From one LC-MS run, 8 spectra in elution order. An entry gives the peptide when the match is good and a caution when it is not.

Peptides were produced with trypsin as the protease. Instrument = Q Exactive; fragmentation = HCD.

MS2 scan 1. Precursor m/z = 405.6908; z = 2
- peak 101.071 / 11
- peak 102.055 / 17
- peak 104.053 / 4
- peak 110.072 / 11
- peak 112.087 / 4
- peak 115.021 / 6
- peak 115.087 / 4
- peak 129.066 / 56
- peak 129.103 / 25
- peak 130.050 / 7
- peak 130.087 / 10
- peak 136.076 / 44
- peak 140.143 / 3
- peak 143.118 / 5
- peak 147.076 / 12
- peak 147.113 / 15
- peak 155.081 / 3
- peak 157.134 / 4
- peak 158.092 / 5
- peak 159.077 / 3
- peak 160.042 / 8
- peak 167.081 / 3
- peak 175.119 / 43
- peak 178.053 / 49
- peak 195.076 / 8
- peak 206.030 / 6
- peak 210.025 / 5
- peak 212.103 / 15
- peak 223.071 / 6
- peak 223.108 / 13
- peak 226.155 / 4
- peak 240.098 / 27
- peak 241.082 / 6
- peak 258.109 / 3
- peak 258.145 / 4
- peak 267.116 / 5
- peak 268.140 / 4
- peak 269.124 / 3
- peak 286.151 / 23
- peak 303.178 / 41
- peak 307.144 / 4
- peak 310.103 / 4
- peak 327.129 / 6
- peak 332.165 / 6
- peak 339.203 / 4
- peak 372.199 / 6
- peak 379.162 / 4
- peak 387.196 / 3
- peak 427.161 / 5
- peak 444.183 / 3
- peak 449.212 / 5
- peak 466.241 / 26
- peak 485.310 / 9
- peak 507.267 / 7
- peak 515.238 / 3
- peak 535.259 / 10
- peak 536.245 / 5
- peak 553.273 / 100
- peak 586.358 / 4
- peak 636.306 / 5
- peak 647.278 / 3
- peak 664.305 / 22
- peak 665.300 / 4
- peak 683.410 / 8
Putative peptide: none found

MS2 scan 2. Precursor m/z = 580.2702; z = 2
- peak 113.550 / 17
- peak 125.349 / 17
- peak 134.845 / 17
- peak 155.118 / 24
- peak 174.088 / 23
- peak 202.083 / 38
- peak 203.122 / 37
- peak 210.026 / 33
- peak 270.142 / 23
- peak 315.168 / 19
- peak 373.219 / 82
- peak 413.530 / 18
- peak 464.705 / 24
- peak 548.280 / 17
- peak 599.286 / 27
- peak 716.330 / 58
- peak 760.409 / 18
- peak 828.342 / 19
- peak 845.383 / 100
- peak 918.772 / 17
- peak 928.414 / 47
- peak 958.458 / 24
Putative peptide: NSIENNDPTR (fairly high, 90%)
Molecular formula: C45H74N16O20
Assigned peaks:
174.088  a2
202.083  b2
315.168  b3
373.219  y3
716.330  y6
828.342  y7-NH3
845.383  y7
958.458  y8

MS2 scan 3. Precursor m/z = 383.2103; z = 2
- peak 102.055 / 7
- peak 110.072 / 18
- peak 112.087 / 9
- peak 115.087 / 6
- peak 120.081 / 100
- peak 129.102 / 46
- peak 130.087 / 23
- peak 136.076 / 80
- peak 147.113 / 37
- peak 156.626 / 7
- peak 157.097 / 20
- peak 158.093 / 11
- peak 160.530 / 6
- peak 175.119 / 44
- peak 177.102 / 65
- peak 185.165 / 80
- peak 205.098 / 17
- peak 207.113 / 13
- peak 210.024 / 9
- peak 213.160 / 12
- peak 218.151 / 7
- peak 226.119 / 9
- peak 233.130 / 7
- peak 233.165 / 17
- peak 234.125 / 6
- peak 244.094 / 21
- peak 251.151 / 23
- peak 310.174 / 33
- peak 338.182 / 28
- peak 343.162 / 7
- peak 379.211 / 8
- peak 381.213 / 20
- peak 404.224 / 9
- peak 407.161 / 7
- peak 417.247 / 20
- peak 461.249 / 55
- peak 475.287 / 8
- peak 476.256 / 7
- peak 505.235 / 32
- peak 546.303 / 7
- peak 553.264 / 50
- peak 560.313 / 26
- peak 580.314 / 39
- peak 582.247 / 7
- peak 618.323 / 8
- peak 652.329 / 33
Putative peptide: LVGDAYK (fairly high, 85%); else anything else (very low, 15%)
Molecular formula: C35H56N8O11
Assigned peaks:
129.102  y1-H2O
130.087  y1-NH3
136.076  Imm-Y
147.113  y1
185.165  a2
213.160  b2
244.094  internal GDA
310.174  y2
343.162  internal VGDA
381.213  y3
553.264  y5
652.329  y6

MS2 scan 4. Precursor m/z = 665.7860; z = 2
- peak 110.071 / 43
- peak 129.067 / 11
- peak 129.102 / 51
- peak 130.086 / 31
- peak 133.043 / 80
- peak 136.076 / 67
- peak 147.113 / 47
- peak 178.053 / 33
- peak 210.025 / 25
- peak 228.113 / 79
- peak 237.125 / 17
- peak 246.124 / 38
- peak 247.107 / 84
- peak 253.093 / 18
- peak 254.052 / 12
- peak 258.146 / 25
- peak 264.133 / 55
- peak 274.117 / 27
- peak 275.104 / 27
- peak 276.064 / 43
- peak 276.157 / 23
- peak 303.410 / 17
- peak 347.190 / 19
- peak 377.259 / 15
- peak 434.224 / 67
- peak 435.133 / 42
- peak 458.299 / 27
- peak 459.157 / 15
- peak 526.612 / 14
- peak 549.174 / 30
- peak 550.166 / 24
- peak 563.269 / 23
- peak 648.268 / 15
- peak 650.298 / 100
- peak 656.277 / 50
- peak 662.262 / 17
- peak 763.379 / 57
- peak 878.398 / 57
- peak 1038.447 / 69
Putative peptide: unknown

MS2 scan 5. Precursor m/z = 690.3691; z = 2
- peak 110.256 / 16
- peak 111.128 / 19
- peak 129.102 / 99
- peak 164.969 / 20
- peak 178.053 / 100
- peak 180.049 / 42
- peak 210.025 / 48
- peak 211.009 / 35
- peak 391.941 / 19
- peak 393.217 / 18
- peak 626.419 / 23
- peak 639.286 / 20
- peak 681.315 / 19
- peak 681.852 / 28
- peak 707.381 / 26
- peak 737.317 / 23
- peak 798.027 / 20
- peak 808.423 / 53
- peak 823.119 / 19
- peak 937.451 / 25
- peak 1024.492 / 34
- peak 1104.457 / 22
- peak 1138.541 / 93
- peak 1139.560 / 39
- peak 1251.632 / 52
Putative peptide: KLNSETFGVASAR (fairly high, 90%)
Molecular formula: C59H98N18O20
Assigned peaks:
681.852  precursor-NH3(2+)
707.381  y7
808.423  y8
937.451  y9
1024.492  y10
1138.541  y11
1251.632  y12

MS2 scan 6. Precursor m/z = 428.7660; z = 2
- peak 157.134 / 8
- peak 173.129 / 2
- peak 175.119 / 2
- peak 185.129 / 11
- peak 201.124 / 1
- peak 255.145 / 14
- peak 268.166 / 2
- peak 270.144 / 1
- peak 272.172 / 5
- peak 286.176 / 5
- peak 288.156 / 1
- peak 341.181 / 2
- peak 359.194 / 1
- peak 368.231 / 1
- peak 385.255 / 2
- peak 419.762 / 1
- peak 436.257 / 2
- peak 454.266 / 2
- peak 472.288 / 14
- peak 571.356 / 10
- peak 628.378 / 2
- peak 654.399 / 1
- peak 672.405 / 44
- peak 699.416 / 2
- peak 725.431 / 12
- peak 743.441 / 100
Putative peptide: VTIASLPR (fairly high, 85%); else anything else (very low, 15%)
Molecular formula: C38H69N11O11
Assigned peaks:
173.129  a2
175.119  y1
201.124  b2
255.145  y2-NH3
272.172  y2
368.231  y3-NH3
385.255  y3
419.762  precursor-H2O(2+)
454.266  b5-H2O
472.288  y4

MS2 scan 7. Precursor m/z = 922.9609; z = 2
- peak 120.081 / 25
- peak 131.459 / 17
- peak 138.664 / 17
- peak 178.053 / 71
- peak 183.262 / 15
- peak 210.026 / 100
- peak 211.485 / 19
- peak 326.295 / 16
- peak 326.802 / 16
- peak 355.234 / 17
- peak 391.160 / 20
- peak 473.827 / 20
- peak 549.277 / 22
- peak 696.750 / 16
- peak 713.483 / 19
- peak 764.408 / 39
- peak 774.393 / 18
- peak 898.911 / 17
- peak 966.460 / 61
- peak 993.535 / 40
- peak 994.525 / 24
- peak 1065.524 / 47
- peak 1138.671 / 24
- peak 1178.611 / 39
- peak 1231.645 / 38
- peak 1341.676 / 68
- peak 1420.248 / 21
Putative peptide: GEFGIYLVSDGGSKPYR (fairly high, 90%)
Molecular formula: C84H125N21O26
Assigned peaks:
120.081  Imm-F
391.160  b4
764.408  y7
966.460  y9
1065.524  y10
1178.611  y11
1341.676  y12

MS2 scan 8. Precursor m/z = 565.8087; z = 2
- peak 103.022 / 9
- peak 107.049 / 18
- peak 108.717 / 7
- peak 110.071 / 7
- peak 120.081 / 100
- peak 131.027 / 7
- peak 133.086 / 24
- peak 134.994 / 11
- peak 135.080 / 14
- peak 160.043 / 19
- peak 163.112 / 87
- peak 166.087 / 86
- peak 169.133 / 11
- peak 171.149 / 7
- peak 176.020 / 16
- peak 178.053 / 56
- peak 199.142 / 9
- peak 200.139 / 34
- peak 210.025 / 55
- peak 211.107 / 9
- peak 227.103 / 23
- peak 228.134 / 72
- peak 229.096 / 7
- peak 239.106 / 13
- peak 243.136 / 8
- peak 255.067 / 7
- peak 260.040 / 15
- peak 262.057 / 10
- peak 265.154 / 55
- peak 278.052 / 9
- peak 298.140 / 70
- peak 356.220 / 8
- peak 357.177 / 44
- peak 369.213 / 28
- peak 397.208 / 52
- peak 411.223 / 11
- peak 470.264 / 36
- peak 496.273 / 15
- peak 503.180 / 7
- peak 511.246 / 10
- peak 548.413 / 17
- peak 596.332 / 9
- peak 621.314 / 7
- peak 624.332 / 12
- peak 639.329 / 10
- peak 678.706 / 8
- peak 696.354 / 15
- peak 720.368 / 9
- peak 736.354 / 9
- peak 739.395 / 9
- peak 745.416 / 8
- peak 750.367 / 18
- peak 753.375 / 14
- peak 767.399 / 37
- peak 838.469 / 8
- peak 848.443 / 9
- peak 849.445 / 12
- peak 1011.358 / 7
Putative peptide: unidentified